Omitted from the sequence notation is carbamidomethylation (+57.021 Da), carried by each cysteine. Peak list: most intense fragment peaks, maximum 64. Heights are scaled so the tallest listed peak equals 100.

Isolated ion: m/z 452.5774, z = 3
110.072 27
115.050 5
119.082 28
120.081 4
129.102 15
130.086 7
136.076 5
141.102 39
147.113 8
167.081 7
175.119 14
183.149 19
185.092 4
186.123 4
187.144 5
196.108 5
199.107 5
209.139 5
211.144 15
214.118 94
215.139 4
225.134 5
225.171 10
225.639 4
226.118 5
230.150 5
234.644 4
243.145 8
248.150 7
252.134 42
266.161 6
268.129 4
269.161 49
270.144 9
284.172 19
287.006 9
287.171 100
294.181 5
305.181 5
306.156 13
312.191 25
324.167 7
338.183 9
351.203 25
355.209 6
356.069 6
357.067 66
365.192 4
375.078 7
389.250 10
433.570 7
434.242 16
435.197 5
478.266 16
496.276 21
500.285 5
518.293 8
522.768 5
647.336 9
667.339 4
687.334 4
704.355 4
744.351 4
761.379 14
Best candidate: PITPSVNEEK[+114.0429]K [99%]
Modifications: a diglycine remnant of ubiquitin on K10
Formula: C58H98N16O21
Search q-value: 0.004
Source protein: 60s ribosomal protein L34 (A0A0F7SXS2)
Neutral mass: 1354.710 Da
Residues whose order the peaks leave open: P1-I2, P4-S5
Fragment ions:
- y1, 147.113
- y2, 389.250
- y3, 518.293
- y4, 647.336
- y5, 761.379
- y8^2+, 522.768
- b2, 211.144
- b3, 312.191
- b5, 496.276
- y1-H2O, 129.102
- y1-NH3, 130.086
- y3-H2O, 500.285
- y5-NH3, 744.351
- b3-H2O, 294.181
- b5-H2O, 478.266
- a2, 183.149

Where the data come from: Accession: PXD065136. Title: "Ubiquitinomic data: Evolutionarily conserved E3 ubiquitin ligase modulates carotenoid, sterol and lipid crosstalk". Sample: Phaffia rhodozyma. Sample conditions: strain: CBS 6938; material: cells; time: 12 h culture; extract: K-ε-GG ubiquitin remnant peptide enrichment. Enzyme: trypsin. Fragment spectra were generated by HCD and measured on Q Exactive HF-X.